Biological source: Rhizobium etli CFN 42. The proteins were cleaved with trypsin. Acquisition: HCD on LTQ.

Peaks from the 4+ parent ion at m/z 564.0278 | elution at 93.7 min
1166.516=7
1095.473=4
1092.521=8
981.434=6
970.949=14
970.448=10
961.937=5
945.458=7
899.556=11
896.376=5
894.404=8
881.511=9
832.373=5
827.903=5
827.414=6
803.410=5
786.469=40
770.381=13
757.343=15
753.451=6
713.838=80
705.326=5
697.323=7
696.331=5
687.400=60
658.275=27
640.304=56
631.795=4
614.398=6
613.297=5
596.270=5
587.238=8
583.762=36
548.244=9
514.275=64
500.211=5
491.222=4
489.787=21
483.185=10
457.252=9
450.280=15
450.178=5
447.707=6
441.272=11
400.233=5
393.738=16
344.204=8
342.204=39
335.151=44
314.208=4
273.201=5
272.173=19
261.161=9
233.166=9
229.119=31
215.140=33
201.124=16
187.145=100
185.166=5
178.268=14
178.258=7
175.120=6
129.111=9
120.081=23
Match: TIVGDNNLFLANSHVAHDC(cam)R
Probability correct: 0.99
Modifications: carbamidomethylation on C19
Formula: C95H149N31O31S
Mass error: +2.9 ppm
Matched intensity: 53%
Organism: Rhizobium etli
Residues the ladder does not order: T1-I2, G4-N7
Ions assigned:
120.08 → imm F
175.12 → y1
187.15 → a2
215.14 → b2
233.17 → internal LF-CO
261.16 → internal LF
314.21 → b3
335.15 → y2
447.71 → y7²⁺
450.18 → y3
491.22 → y8²⁺
548.24 → y9²⁺
583.76 → y10²⁺
587.24 → y4
631.80 → y11-NH3²⁺
640.30 → y11²⁺
658.28 → y5
696.33 → b7-H2O
697.32 → b7-NH3
705.33 → y12-NH3²⁺
713.84 → y12²⁺
757.34 → y6
770.38 → y13²⁺
894.40 → y7
961.94 → y17-NH3²⁺
970.45 → y17²⁺
970.95 → y17²⁺ M+1
981.43 → y8
1095.47 → y9
1166.52 → y10